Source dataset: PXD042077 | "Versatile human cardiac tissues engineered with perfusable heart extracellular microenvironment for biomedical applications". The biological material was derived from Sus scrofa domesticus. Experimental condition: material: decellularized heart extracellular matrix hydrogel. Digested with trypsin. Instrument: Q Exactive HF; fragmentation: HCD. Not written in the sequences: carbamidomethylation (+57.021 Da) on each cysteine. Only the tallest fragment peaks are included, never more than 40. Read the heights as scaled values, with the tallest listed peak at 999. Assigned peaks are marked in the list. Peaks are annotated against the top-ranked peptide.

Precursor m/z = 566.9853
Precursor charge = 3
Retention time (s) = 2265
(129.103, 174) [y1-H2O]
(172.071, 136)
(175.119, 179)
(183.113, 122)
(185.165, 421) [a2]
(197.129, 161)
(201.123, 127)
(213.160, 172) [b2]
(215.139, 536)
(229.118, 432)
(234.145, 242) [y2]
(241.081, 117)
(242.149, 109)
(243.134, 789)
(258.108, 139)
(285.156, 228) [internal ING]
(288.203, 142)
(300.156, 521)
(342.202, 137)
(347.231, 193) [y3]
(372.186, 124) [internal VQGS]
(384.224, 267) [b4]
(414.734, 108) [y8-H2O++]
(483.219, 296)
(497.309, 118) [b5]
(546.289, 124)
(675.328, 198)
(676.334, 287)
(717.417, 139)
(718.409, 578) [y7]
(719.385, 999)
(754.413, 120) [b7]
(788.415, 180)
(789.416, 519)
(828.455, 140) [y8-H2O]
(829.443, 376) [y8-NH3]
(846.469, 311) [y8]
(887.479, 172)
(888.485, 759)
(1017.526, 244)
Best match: VINGIQEVQGSNILSK [near certain]
Modifications: none
Theoretical neutral mass: 1697.9312 Da
Error: +1.7 ppm
Matched intensity: 32%
Bonds covered: 8 of 15
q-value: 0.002